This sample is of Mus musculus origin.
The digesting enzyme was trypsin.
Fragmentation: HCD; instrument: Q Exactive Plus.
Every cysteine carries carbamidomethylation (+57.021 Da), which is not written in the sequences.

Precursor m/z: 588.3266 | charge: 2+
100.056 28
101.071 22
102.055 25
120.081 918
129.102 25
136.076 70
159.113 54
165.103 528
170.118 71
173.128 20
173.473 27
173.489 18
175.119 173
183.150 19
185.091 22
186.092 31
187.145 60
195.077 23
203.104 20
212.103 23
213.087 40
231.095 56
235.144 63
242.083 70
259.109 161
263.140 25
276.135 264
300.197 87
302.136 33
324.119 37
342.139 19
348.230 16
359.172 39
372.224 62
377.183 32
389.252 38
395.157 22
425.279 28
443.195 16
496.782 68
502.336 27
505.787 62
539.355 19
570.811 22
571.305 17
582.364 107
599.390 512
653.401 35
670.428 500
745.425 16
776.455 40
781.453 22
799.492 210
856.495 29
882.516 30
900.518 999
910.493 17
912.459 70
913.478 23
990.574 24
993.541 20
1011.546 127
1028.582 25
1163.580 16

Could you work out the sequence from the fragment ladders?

The precursor at m/z 588.3266 with charge 2+ has a neutral mass of 1174.639 Da.

y series, reading in from the C-terminus, initial value water plus a proton (19.018):
y1 175.119: +156.101 = R
y 389.252: +214.133 = perhaps L/I + T (order unknown)
y 502.336: +113.084 = L/I
y 599.390: +97.054 = P
y 670.428: +71.038 = A
y 900.518: +230.090 = perhaps E + T, or M + V (order unknown)
y 1028.582: +128.064 = Q
Intact peptide (MH+) less the final y ion: 147.06 = F

b-ion ladder, read starting at the N-terminus, from a single proton (1.007):
b2 276.135: +275.128 = perhaps F + Q, or K + M(+15.99) (order unknown)
b3 377.183: +101.048 = T

Joining the ladders at b 377.183 and y 670.428: 129.04 = E

Putting the steps together: FQTEAPL<gap 214.133>R. This is not a full sequence. Leu and Ile weigh the same, so both are written L.

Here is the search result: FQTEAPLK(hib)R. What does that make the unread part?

214.133: K(hib), 214.132 by calculation
The peptide's calculated mass is 1174.635 Da.

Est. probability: 0.90
Marked peaks:
Imm-Q 101.07
Imm-E 102.06
Imm-F 120.08
y1 175.12
b2-NH3 259.11
b2 276.14
y4(2+) 300.20
internal-TEA 302.14
b3-H2O 359.17
y2-NH3 372.22
b3 377.18
y2 389.25
internal-PLK(hib) 425.28
y3 502.34
y8-H2O(2+) 505.79
y4-NH3 582.36
y4 599.39
y5-NH3 653.40
y5 670.43
y6-H2O 781.45
y7 900.52
y8-NH3 1011.55
y8 1028.58